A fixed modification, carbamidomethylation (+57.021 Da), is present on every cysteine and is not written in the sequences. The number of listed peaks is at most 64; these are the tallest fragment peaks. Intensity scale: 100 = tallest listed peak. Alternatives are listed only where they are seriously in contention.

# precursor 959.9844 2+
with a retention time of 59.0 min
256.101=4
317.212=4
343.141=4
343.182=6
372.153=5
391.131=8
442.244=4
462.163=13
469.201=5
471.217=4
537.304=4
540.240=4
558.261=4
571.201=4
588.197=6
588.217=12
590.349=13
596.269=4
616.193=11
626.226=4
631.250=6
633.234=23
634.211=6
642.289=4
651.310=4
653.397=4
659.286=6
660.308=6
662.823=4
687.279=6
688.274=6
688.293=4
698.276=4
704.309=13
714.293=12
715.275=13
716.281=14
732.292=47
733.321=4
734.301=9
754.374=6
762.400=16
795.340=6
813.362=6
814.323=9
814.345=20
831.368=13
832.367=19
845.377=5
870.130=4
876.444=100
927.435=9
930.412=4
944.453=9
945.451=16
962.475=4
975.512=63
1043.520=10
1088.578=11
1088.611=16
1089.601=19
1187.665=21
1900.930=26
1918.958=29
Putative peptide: TCEAGNVVIVGGGDTATVAK [99%]
Molecular formula: C79H135N23O30S
Monoisotopic mass: 1917.9466 Da
Precursor mass error: +4.0 ppm
Backbone bonds with an ion: 9 of 19
From protein: Phosphoglycerate kinase (pgk1, O60101)
Measured neutral mass: 1917.954 Da
Residues the ladder does not order: T1-E3, G5-N6, G13-D14, T15-K20
Peaks accounted for:
mz,ion
372.153,internal EAGN
391.131,b3
462.163,b4
590.349,y6
633.234,b6
704.309,a7
714.293,b7-H2O
715.275,b7-NH3
732.292,b7
762.400,y8
813.362,b8-H2O
814.345,b8-NH3
831.368,b8
876.444,y10
927.435,b9-NH3
944.453,b9
975.512,y11
1043.520,b10
1088.611,y12
1187.665,y13
1918.958,parent

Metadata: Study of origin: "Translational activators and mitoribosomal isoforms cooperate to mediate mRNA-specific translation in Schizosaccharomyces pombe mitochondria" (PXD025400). The sample was sourced from Schizosaccharomyces pombe 927. The sample: material: mitochondria; extract: anti-cMyc immunoprecipitate. Peptides were generated by digestion with trypsin. The instrument used was timsTOF Pro.